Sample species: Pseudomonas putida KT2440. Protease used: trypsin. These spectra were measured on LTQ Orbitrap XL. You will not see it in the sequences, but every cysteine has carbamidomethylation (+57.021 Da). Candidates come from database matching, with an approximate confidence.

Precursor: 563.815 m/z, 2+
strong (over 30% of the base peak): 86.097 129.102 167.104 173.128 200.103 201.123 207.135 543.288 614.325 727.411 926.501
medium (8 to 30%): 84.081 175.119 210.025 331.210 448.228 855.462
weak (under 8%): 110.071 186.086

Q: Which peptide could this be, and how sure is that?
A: TVAQIAPN[Deamidated]GVR (prob. 0.98)

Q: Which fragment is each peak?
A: 86.097 imm(L/I) | 173.128 a2+ | 175.119 y1+ | 200.103 AQ internal | 201.123 b2+ | 331.210 y3+ | 543.288 y5+ | 614.325 y6+ | 727.411 y7+ | 855.462 y8+ | 926.501 y9+

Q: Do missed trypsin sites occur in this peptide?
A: Zero missed sites.

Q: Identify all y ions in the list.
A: y1, y3, y5, y6, y7, y8 and y9.

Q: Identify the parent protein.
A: UDP-N-acetylmuramoyl-tripeptide--D-alanyl-D-alanine ligase (murF, Q88N80), residues 320 to 330.

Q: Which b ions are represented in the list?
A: b2.